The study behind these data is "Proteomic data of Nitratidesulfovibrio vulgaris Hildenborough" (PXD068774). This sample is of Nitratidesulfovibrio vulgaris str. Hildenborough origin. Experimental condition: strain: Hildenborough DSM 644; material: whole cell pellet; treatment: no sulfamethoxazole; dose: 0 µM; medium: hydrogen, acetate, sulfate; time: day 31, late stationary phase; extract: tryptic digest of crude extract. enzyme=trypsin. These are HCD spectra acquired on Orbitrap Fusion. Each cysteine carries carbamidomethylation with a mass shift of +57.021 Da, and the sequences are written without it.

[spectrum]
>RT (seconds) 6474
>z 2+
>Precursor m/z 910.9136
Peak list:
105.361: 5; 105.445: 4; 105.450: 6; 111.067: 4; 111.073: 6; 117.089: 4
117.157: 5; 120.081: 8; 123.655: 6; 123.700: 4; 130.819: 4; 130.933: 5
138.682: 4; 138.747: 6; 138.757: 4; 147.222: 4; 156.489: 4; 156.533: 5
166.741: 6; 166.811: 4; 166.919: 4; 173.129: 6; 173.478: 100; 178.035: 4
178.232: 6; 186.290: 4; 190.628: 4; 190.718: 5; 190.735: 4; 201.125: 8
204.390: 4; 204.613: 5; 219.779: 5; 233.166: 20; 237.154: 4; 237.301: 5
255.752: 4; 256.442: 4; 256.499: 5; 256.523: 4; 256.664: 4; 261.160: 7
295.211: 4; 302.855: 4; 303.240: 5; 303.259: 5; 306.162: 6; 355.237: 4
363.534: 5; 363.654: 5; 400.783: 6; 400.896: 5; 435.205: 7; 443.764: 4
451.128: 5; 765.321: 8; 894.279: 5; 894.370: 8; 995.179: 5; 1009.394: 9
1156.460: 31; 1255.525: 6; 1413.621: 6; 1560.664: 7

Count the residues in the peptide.
Peptide length = 16 residues.

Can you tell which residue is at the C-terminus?
Arginine, i.e. R.

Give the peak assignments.
1156.460: y10; 233.166: a2; 1009.394: y9; 894.370: y8; 765.321: y7; 120.081: imm F; 435.205: y3; 261.160: b2; 1560.664: y14; 1413.621: y13; 306.162: y2; 1255.525: y11

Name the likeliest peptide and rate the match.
{"IFFGTVFDESAGDEMR": "very high"}